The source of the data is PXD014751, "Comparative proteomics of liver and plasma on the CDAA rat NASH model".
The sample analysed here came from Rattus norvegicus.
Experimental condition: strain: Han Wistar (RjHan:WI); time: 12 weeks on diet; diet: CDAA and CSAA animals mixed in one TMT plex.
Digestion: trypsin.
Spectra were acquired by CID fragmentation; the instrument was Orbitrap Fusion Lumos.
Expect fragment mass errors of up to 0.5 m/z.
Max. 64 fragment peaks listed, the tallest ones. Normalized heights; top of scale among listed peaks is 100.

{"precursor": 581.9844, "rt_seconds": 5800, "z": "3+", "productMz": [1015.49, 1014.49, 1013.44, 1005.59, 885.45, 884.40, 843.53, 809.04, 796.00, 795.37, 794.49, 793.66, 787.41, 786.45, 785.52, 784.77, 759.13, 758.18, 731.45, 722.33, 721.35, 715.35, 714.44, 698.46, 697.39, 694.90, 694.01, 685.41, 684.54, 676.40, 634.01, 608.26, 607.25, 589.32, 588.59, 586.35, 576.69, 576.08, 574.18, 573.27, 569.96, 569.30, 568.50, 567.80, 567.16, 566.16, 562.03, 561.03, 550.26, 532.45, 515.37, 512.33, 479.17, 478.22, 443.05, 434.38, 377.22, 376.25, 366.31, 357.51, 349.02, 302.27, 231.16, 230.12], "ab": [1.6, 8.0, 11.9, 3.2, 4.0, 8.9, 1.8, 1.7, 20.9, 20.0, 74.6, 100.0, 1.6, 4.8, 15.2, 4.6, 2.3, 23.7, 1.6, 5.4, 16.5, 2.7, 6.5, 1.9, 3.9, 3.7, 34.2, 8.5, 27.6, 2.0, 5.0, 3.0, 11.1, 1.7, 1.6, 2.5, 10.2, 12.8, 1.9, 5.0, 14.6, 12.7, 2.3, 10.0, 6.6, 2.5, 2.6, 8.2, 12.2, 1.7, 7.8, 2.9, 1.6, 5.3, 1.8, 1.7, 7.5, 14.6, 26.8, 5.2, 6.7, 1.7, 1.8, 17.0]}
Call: (tmt)-FTENYEQARK(tmt) - 99%
Modified residues: a TMT 6/10/11-plex tag on the N-terminus and a TMT 6/10/11-plex tag on K10
Elemental formula: C72[13C]8H124N18[15N]2O23
Precursor mass error: -2.5 ppm
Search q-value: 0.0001
Cleavage: one end was not made by the enzyme
Fragment assignments:
366.31,y4++
376.25,y1
377.22,b1
478.22,b2
479.17,b2 isotope
512.33,y6++
515.37,y2-NH3
569.30,y7++
576.08,prec-H2O+++
586.35,y3-NH3
607.25,b3
608.26,b3 isotope
634.01,y8++
684.54,y9++
714.44,y4-NH3
715.35,y4-NH3 isotope
721.35,b4
722.33,b4 isotope
731.45,y4
884.40,b5
885.45,b5 isotope
1005.59,y6-H2O
1013.44,b6
1014.49,b6 isotope